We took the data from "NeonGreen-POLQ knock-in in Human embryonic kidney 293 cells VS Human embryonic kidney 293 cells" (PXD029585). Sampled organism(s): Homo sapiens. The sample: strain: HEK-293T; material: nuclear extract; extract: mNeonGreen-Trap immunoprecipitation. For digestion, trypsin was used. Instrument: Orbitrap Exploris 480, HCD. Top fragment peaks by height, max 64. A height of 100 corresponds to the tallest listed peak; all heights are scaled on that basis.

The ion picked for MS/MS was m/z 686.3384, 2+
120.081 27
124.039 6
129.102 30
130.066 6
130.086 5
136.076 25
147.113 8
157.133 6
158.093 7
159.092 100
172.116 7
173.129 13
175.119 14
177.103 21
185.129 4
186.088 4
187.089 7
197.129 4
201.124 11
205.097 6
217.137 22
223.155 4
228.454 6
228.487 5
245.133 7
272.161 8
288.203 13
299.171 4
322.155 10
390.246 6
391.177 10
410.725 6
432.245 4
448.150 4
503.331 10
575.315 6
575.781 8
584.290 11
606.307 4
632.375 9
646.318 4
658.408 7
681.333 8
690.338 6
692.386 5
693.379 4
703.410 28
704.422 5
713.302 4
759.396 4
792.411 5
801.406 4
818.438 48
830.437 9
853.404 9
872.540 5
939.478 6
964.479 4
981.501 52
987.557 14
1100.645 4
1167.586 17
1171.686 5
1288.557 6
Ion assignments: 147.113 y1 +K, 390.246 y3 +SR, 503.331 y4 +I, 632.375 y5 +E, 703.410 y6 +A, 818.438 y7 +D, 981.501 y8 +Y, 1167.586 y9 +W, 584.290 y9^2, 205.097 b2 +GF, 391.177 b3 +W, 129.102 y1-18, 130.086 y1-17, 801.406 y7-17, 964.479 y8-17, 575.781 y9-17^2, 187.089 b2-18, 177.103 a2, 173.129 internal-IS-28, 201.124 internal-IS, 120.081 Imm-F, 136.076 Imm-Y, 159.092 Imm-W
Peptide: GFWYDAEISRK - very high
Mods: none; Chemical formula: C64H90N16O18; Precursor mass error: +0.3 ppm; Share of listed intensity explained: 63%; Backbone bonds with an ion: 8 of 10; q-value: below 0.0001; From protein: E3 ubiquitin-protein ligase UHRF1 (UHRF1, Q96T88); Neutral mass: 1370.662 Da